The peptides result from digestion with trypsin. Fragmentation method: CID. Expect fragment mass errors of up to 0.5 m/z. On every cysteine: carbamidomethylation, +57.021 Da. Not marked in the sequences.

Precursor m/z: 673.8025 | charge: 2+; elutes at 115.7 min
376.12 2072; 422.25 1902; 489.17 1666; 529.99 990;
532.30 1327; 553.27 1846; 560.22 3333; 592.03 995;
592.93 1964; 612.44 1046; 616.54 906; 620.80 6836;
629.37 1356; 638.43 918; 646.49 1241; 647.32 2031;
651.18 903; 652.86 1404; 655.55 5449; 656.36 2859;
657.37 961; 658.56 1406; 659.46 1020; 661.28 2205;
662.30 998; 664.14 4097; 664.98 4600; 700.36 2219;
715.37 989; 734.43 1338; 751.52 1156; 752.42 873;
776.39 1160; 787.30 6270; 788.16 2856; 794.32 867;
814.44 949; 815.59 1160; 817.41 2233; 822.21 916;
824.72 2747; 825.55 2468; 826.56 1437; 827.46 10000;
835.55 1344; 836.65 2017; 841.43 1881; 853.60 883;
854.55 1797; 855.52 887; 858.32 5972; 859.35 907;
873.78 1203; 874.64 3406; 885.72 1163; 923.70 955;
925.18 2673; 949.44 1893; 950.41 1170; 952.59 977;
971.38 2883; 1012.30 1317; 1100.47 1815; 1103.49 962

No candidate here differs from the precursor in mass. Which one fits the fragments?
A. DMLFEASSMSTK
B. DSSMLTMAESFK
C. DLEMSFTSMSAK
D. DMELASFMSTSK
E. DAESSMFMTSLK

D - DMELASFMSTSK. Series b and y, matched ions: 5 for A, 1 for B, 5 for C, 15 for D and 2 for E.

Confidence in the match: secure, 99%
Fragment ions: {"y4": 422.25, "y5": 553.27, "y6": 700.36, "y7": 787.30, "y8": 858.32, "y9": 971.38, "y10": 1100.47, "b3": 376.12, "b4": 489.17, "b5": 560.22, "b6": 647.32, "b7": 794.32, "b9": 1012.30, "b7-H2O": 776.39, "a5": 532.30, "precursor-H2O++": 664.98, "y7 isotope": 788.16, "y8 isotope": 859.35}